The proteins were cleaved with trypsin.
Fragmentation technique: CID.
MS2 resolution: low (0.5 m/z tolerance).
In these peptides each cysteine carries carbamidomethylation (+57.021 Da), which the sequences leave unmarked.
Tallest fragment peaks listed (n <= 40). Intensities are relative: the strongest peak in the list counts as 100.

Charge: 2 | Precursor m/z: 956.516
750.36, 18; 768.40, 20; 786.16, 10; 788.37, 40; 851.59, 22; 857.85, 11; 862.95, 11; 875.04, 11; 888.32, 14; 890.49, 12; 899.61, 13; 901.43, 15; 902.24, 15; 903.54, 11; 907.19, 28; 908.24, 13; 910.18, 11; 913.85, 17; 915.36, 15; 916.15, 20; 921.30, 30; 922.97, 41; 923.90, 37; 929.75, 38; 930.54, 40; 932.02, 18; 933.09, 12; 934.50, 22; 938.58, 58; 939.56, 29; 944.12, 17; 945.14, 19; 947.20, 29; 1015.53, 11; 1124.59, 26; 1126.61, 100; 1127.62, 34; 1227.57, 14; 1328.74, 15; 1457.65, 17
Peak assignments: 788.37 [y7], 901.43 [y8], 1126.61 [y10], 1227.57 [y11], 1328.74 [y12], 1457.65 [y13], 1124.59 [b10], 768.40 [b7-H2O], 786.16 [y14²⁺ or b7], 1127.62 [y10 isotope]
Call: MPIIETTPQLPINPYGK
Confidence in the match: 90%
Other candidates: n/a
Monoisotopic mass: 1911.0176 Da
Share of listed intensity explained: 31%
Precursor neutral mass: 1911.017 Da